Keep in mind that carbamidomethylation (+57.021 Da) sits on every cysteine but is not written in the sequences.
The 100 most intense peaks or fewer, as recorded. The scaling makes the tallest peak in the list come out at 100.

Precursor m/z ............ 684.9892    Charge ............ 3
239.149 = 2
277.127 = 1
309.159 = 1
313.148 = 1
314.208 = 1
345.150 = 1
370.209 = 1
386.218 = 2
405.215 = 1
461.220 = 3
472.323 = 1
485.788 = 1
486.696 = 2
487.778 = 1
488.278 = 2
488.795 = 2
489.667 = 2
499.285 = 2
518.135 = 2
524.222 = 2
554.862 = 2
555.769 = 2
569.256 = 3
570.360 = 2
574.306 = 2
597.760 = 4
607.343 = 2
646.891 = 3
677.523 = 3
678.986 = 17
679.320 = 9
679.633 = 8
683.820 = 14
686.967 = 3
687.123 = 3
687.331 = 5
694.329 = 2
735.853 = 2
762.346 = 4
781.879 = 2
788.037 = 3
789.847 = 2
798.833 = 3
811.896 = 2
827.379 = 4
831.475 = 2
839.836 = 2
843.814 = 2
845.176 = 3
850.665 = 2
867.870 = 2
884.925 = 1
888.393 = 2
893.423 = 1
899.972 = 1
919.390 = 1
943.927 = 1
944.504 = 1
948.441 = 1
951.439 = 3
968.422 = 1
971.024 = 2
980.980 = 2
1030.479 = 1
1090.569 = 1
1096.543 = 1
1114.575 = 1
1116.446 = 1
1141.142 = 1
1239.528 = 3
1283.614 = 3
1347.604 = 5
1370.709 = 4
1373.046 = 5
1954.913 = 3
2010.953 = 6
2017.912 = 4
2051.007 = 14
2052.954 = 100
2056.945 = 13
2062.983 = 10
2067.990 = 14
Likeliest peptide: VEMAVEVSEEGAQVMWMK
How sure: possible
Fragment ions:
| m/z | ion |
|---|---|
| 678.986 | precursor-H2O+++ |
| 679.320 | precursor-H2O+++ M+1 |
| 694.329 | y5 |
| 762.346 | y13++ |
| 811.896 | y14++ |
| 893.423 | y7 |
| 968.422 | y17-H2O++ |
| 2052.954 | precursor |

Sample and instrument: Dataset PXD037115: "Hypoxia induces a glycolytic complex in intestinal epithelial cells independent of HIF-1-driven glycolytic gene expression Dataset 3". Sample from Homo sapiens. Experimental condition: strain: Caco-2; material: cells. The proteins were cleaved with trypsin. Data were collected on Q Exactive. The software merged each recognised isotope cluster into one peak at charge 1.